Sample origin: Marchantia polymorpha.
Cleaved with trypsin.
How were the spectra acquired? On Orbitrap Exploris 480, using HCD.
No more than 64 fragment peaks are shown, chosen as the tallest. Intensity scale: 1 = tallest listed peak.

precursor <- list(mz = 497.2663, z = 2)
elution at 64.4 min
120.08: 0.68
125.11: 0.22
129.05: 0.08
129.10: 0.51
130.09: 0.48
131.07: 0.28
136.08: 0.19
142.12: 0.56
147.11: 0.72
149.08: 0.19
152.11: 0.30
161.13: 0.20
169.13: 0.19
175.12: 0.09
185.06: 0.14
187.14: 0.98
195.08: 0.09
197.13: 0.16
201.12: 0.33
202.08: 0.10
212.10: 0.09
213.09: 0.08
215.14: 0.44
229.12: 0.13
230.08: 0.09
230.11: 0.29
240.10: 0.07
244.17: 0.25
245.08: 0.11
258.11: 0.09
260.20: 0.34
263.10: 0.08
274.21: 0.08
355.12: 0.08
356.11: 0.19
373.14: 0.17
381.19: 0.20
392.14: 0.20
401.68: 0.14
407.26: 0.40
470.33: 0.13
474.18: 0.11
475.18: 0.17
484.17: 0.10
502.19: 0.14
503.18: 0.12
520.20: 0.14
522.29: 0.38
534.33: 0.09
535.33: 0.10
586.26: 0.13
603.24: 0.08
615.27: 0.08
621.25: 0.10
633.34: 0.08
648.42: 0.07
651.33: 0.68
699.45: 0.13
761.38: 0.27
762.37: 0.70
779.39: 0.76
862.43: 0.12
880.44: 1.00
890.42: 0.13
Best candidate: LTQEDFLK [99%]
Mods: none
Elemental formula: C45H72N10O15
Monoisotopic mass: 992.5179 Da
Error: +0.2 ppm
Bond coverage: 7 of 7
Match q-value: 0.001
Measured neutral mass: 992.518 Da
Assigned peaks: 147.11 -> y1 | 260.20 -> y2 | 407.26 -> y3 | 522.29 -> y4 | 651.33 -> y5 | 779.39 -> y6 | 880.44 -> y7 | 215.14 -> b2 | 129.10 -> y1-H2O | 130.09 -> y1-NH3 | 761.38 -> y6-H2O | 762.37 -> y6-NH3 | 381.19 -> y6-H2O++ | 862.43 -> y7-H2O | 197.13 -> b2-H2O | 187.14 -> a2 | 212.10 -> int TQ-H2O | 230.11 -> int TQ | 240.10 -> int QE-H2O | 245.08 -> int ED | 258.11 -> int QE | 263.10 -> int DF | 355.12 -> int QED-H2O | 373.14 -> int QED | 392.14 -> int EDF | 474.18 -> int TQED | 520.20 -> int QEDF | 120.08 -> F immonium